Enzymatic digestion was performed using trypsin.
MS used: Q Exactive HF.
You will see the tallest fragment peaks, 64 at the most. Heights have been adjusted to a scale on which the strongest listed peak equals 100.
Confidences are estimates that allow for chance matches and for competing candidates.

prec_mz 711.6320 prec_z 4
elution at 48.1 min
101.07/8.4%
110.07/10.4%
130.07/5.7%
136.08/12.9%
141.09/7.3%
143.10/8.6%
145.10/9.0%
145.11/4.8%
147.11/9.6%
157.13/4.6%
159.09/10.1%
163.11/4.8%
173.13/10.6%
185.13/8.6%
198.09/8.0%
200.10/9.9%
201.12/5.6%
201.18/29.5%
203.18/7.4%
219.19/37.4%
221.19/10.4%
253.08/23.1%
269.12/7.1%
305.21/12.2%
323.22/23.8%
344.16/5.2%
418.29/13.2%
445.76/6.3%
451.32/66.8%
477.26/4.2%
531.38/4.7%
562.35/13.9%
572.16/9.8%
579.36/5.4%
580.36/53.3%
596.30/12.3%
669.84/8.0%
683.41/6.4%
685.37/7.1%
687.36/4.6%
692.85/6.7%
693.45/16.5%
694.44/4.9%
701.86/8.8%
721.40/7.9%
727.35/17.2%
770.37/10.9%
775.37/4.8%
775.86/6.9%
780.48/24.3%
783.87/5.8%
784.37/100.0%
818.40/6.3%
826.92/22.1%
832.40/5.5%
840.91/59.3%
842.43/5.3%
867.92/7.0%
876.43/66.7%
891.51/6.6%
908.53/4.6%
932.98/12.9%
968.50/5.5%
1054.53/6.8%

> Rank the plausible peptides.
[iTRAQ8plex]-TSIDAFDHFDNIALAQSLEK[iTRAQ8plex]
Certainty: firm, 99%

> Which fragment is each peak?
101.07 [immonium Q], 110.07 [immonium H], 157.13 [internal IA-CO], 173.13 [internal SI-CO], 185.13 [internal IA], 200.10 [internal AQ], 201.12 [internal SI], 445.76 [y5-H2O++], 451.32 [y1+], 562.35 [y2-H2O+], 580.36 [y2+], 596.30 [b8++], 669.84 [b9++], 693.45 [y3+], 721.40 [b4+], 727.35 [b10++], 775.37 [b11-H2O++], 775.86 [b11-NH3++], 780.48 [y4+], 784.37 [b11++], 832.40 [b12-NH3++], 840.91 [b12++], 867.92 [b13-NH3++], 876.43 [b13++], 891.51 [y5-NH3+], 908.53 [y5+], 932.98 [b14++], 968.50 [b15++], 1054.53 [b7+]

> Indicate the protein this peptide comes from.
Clathrin heavy chain (A0A1B1LJC9), residues 1489 to 1508; the same sequence is also encoded elsewhere (other genes: 1).

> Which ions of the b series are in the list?
b4, b7, b8, b9, b10, b11, b12, b13, b14 and b15.